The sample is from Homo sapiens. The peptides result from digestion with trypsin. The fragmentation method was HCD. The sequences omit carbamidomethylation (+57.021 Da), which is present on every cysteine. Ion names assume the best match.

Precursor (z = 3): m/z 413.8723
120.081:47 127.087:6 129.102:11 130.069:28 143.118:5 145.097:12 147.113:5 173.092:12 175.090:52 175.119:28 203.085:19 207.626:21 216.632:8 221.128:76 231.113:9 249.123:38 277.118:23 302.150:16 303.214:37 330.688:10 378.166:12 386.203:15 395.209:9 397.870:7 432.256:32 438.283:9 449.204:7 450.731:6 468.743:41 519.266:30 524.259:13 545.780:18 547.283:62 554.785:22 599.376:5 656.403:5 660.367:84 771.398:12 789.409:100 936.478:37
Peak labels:
y1: 175.119
y2: 303.214
y3: 432.256
y3²⁺: 216.632
y4: 547.283
y5: 660.367
y5²⁺: 330.688
y6: 789.409
y6²⁺: 395.209
y7: 936.478
y7²⁺: 468.743
y8²⁺: 519.266
y9²⁺: 554.785
b2: 203.085
y3-H2O²⁺: 207.626
y6-H2O: 771.398
y6-H2O²⁺: 386.203
y9-H2O²⁺: 545.780
a2: 175.090
int(AT-CO): 145.097
int(AT): 173.092
int(TF-CO): 221.128
int(TF-H2O): 231.113
int(TF): 249.123
int(FE): 277.118
int(TFE): 378.166
int(ATFE): 449.204
imm(F): 120.081
ID: MATFEIDEKR [99%]
Elemental formula: C53H86N14O18S | Calculated monoisotopic mass: 1238.5965 Da | Matched intensity: 88% | Neutral mass: 1238.595 Da | Order taken from the database: none